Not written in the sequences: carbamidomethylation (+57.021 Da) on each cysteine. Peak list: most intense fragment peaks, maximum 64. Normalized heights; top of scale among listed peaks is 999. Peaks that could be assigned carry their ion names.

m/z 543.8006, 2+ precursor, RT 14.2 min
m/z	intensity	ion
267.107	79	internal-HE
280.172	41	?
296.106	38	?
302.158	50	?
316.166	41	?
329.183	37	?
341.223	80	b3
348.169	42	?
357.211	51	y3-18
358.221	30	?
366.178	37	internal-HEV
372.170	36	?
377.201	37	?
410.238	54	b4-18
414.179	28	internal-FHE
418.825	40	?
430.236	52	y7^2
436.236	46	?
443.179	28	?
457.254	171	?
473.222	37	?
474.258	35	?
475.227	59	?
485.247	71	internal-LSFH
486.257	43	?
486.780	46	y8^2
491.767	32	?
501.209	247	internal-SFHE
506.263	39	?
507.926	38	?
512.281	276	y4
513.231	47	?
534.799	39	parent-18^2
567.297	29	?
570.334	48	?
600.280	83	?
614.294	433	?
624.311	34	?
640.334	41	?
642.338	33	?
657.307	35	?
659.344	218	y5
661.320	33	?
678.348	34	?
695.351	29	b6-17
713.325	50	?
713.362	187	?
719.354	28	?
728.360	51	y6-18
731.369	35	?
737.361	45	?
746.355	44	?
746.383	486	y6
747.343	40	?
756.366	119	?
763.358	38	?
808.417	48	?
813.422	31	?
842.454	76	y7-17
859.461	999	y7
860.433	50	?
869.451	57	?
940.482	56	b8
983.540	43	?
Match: NILSFHEVK
ID confidence: high, 99%
Elemental formula: C50H79N13O14 | Intensity explained: 54% | Bonds covered: 6 of 8 | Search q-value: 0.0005 | Precursor neutral mass: 1085.587 Da | Order not shown by the fragments: H6-V8

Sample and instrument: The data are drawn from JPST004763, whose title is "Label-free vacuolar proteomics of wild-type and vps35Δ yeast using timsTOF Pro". Sample organism: Saccharomyces cerevisiae. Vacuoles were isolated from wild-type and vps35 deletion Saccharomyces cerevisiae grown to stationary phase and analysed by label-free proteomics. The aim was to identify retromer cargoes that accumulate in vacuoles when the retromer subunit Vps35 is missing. Experimental condition: strain: BY4741; material: isolated vacuoles; genotype: vps35 deletion; time: stationary phase. Protein digestion was performed with trypsin. Run on timsTOF Pro.